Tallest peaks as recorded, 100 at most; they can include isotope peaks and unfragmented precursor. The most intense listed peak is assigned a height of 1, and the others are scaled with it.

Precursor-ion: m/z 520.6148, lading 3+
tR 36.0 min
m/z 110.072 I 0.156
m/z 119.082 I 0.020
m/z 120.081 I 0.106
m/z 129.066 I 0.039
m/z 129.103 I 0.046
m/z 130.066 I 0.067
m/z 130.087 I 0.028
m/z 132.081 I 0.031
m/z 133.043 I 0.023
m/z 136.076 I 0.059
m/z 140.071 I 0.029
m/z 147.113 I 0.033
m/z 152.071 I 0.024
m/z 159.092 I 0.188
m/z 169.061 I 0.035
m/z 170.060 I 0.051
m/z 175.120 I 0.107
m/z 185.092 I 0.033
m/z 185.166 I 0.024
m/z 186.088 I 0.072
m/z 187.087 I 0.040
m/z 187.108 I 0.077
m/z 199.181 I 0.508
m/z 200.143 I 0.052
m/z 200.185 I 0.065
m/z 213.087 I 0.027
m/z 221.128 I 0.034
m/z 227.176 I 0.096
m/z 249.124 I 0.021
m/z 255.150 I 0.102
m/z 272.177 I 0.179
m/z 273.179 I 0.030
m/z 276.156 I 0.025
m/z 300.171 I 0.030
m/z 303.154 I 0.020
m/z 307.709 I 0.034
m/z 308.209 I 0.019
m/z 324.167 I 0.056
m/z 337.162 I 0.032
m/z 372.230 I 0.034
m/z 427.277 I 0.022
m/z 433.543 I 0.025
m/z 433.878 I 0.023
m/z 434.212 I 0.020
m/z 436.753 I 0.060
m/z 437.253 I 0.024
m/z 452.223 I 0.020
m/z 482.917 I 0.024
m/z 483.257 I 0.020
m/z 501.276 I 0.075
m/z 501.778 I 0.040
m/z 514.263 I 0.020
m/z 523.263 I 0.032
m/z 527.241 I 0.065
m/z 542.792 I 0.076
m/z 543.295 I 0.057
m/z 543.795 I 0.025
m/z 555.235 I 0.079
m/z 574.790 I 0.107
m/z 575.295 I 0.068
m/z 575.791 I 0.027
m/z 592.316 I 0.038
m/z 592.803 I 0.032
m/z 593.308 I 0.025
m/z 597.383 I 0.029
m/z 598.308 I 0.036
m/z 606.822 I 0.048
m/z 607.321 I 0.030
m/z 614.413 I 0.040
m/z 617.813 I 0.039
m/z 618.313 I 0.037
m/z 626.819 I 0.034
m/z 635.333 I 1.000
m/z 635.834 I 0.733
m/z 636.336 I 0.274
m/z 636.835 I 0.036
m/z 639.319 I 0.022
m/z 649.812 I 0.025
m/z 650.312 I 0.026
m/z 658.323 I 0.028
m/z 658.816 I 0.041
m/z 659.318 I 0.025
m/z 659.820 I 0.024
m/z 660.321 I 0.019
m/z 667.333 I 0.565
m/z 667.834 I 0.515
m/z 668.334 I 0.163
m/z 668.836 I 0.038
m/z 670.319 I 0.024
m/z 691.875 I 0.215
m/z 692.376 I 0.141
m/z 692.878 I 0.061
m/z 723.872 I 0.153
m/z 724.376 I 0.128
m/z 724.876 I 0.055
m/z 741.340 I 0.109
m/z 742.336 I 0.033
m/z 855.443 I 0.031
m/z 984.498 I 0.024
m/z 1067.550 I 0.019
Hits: {"LLGQM[+15.9949]EEEGILRR": "very high"}
Modified residues: oxidation on M5
Calculated monoisotopic mass: 1558.8137 Da
Share of listed intensity explained: 68%
Cleavages seen: 8 of 12
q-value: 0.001
Order not shown by the fragments: G3-Q4, G9-R12
Assigned peaks: [(175.120, "y1"), (614.413, "y5"), (307.709, "y5²⁺"), (372.230, "y6²⁺"), (436.753, "y7²⁺"), (501.276, "y8²⁺"), (574.790, "y9²⁺"), (667.333, "y11²⁺"), (723.872, "y12²⁺"), (482.917, "y12³⁺"), (227.176, "b2"), (427.277, "y3-NH3"), (597.383, "y5-NH3"), (542.792, "y9-CH4SO²⁺"), (635.333, "y11-CH4SO²⁺"), (658.323, "y11-H2O²⁺"), (658.816, "y11-NH3²⁺"), (691.875, "y12-CH4SO²⁺"), (670.319, "b6-H2O"), (199.181, "a2"), (200.185, "a2 isotope"), (308.209, "y5²⁺ isotope"), (437.253, "y7²⁺ isotope"), (501.778, "y8²⁺ isotope"), (543.295, "y9-CH4SO²⁺ isotope"), (543.795, "y9-CH4SO²⁺ 2nd isotope"), (575.295, "y9²⁺ isotope"), (575.791, "y9²⁺ 2nd isotope"), (635.834, "y11-CH4SO²⁺ isotope"), (636.336, "y11-CH4SO²⁺ 2nd isotope"), (636.835, "y11-CH4SO²⁺ 3rd isotope"), (659.318, "y11-NH3²⁺ isotope"), (659.820, "y11-NH3²⁺ 2nd isotope"), (660.321, "y11-NH3²⁺ 3rd isotope"), (667.834, "y11²⁺ isotope"), (668.334, "y11²⁺ 2nd isotope"), (668.836, "y11²⁺ 3rd isotope"), (692.376, "y12-CH4SO²⁺ isotope"), (692.878, "y12-CH4SO²⁺ 2nd isotope"), (724.376, "y12²⁺ isotope"), (724.876, "y12²⁺ 2nd isotope")]

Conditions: The specimen is from Homo sapiens. Peptides were generated by digestion with trypsin. The mass spectrometer used was Q Exactive, with HCD as the fragmentation method.